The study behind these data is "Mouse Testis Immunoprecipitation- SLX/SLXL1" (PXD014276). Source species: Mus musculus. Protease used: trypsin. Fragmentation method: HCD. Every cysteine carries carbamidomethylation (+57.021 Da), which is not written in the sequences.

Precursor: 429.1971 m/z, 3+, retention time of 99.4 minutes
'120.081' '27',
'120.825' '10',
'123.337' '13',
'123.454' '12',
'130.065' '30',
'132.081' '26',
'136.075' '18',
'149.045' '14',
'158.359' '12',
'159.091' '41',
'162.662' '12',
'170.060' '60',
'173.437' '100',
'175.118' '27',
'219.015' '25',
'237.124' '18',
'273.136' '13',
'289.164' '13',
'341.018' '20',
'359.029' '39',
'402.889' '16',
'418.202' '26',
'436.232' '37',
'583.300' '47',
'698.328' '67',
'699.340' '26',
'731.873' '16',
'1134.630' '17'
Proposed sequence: WTYHDFFNR - 99%
Formula: C62H76N16O15; Precursor error: +1.4 ppm; Share of listed intensity explained: 39%; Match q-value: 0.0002; Taxon: Mus musculus; Order taken from the database: W1-Y3
Marked peaks: {"Imm-F": 120.081, "Imm-Y": 136.075, "Imm-W": 159.091, "y1+": 175.118, "y2+": 289.164, "y6++": 418.202, "y3+": 436.232, "y4+": 583.300, "y5+": 698.328}